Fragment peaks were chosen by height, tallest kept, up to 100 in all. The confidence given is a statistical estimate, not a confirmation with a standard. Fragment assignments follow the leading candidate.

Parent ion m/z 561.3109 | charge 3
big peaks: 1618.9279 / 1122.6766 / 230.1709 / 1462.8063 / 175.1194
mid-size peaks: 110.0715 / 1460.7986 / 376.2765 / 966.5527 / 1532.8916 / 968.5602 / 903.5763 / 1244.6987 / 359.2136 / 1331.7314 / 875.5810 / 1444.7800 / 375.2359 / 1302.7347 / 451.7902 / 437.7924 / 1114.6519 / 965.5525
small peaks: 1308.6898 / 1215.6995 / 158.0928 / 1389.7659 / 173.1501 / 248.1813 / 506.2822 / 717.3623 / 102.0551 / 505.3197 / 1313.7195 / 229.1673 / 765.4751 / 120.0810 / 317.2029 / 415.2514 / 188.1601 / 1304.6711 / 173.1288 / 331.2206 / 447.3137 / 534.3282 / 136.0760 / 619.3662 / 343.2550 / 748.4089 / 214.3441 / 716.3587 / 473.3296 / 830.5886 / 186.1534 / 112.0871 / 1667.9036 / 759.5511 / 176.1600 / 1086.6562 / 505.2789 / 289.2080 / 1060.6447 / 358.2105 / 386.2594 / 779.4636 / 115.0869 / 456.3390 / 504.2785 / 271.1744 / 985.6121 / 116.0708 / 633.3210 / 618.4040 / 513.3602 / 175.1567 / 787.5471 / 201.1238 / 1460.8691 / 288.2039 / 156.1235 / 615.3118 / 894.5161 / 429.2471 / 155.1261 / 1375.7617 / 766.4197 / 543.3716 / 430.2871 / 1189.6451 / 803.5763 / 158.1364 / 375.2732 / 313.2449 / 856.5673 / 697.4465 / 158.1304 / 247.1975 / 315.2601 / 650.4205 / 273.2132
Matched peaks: 230.1709 whole tag | 175.1194 y1 | 375.2359 y3 | 451.7902 b4(2+) | 1114.6519 b6-CH4SO | 158.0928 y1-NH3 | 102.0551 imm. E | 317.2029 b1 | 716.3587 y6-CH4SO | 112.0871 imm. R-NH3 | 759.5511 a3 | 289.2080 a1 | 358.2105 y3-NH3 | 504.2785 y4 | 271.1744 y2-NH3 | 985.6121 b5-CH4SO | 633.3210 y5 | 787.5471 b3 | 288.2039 y2 | 615.3118 y5-H2O | 430.2871 b2
Shortlist:
  [TMT6plex]-SLK[TMT6plex]DM[Oxidation]EESIR - high, 90%
Formula: C65[13C]8H126N16[15N]2O24S
Explained intensity: 23%
Cleavages seen: 9 of 9
Species: Homo sapiens
Observed mass: 1680.911 Da

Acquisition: Sample from Homo sapiens. Conditions of this sample: strain: iPSC line with NKX2-1 GFP and SFTPC tdTomato reporters; material: iPSC-derived alveolar epithelial type 2 cells; genotype: doxycycline-inducible KRAS G12D in AAVS1; extract: whole proteome; tmt mix: doxycycline vs vehicle. The digestion used trypsin. Spectra were acquired on Q Exactive HF-X. Multiply charged fragments may be listed at their singly charged m/z, since the data were charge-deconvoluted.